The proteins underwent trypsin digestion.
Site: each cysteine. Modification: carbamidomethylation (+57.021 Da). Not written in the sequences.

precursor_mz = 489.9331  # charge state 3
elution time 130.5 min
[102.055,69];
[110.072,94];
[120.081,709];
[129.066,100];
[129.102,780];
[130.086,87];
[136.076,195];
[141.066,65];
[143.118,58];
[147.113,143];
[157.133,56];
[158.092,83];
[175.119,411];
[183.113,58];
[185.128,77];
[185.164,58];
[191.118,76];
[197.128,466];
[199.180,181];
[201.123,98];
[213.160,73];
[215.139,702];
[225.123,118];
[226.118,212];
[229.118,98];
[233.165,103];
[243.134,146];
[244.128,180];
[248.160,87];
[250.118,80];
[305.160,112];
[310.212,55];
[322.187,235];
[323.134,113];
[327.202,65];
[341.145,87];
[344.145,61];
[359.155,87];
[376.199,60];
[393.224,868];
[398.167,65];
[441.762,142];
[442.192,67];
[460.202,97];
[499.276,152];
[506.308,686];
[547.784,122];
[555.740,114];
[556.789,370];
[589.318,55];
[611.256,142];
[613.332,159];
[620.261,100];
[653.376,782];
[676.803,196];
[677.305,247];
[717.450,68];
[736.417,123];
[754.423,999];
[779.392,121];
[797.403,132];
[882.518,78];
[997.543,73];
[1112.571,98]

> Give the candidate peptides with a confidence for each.
ELIDDKTFLAFR
Certainty: almost certain
Other contenders: none found

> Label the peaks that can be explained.
| m/z | ion |
|---|---|
| 175.119 | y1+ |
| 322.187 | y2+ |
| 393.224 | y3+ |
| 506.308 | y4+ |
| 653.376 | y5+ |
| 754.423 | y6+ |
| 882.518 | y7+ |
| 441.762 | y7++ |
| 997.543 | y8+ |
| 499.276 | y8++ |
| 1112.571 | y9+ |
| 556.789 | y9++ |
| 613.332 | y10++ |
| 243.134 | b2+ |
| 158.092 | y1-NH3+ |
| 305.160 | y2-NH3+ |
| 376.199 | y3-NH3+ |
| 736.417 | y6-H2O+ |
| 547.784 | y9-H2O++ |
| 225.123 | b2-H2O+ |
| 797.403 | b7-H2O+ |
| 102.055 | a1+ |
| 215.139 | a2+ |
| 157.133 | LA-CO internal |
| 185.128 | LA internal |
| 201.123 | ID-CO internal |
| 229.118 | ID internal |
| 244.128 | DK internal |
| 344.145 | IDD internal |
| 359.155 | DDK internal |
| 460.202 | DDKT internal |
| 120.081 | immonium F |

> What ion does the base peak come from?
Ion y6+ is the peak at m/z 754.423: the last 6 residues (TFLAFR), charge 1+.